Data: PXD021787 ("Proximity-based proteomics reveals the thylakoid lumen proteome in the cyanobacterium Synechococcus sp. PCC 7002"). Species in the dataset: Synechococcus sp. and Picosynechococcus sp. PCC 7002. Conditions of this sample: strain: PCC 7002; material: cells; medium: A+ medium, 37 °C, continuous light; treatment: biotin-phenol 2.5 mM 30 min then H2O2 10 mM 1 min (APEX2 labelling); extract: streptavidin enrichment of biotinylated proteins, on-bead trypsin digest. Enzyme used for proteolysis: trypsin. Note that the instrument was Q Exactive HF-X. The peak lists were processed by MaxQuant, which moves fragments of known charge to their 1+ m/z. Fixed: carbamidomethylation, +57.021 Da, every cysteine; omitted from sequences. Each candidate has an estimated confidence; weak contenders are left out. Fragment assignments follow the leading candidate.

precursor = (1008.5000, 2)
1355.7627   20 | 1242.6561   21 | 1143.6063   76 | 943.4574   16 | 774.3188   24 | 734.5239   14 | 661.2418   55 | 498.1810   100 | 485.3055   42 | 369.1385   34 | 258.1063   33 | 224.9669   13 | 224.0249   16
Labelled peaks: 498.1810 (b4) | 1143.6063 (y10) | 661.2418 (b5) | 485.3055 (y4) | 369.1385 (b3) | 258.1063 (int. EQ) | 774.3188 (b6) | 1242.6561 (y11) | 1355.7627 (y12)
Peptide: [-17.0265]-QEQEYLVSLTQDNPQIK (probable)
Chemical formula: C88H138N22O32
Monoisotopic mass: 2014.9848 Da
Error: +0.3 ppm
Intensity explained: 87%
Cleavages seen: 6 of 16
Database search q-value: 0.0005
Source protein: NAD(P)H-quinone oxidoreductase subunit N (ndhN, B1XK97)
Location: 120-136
Stretches of unproven order: Q1-Q3, S8-N13, P14-K17